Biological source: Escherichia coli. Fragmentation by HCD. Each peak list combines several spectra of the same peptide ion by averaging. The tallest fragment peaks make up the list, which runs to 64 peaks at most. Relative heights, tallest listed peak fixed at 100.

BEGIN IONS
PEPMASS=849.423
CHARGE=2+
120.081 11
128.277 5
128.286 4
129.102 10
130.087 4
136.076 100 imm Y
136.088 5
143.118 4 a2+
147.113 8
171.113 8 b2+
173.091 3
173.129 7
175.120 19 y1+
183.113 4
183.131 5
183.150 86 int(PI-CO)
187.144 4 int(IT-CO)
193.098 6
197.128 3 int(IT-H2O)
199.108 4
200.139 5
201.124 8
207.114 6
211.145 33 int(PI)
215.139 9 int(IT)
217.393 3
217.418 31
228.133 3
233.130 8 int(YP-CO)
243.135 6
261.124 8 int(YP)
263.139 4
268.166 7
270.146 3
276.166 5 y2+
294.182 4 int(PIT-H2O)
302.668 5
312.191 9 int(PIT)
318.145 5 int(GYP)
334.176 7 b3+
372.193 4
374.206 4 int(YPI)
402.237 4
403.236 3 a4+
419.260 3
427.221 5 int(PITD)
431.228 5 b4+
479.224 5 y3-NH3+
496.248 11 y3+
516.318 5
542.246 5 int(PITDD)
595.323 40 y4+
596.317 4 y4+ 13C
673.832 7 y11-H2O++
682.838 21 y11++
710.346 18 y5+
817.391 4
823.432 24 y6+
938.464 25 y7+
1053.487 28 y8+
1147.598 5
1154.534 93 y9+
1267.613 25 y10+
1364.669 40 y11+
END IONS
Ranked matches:
#1 LGYPITDDLDVY[+57.0215]TR, probability 0.99
Mods: carbamidomethylation on Y12 | Monoisotopic mass: 1696.8308 Da | Share of listed intensity explained: 79% | Order not shown by the fragments: L1-G2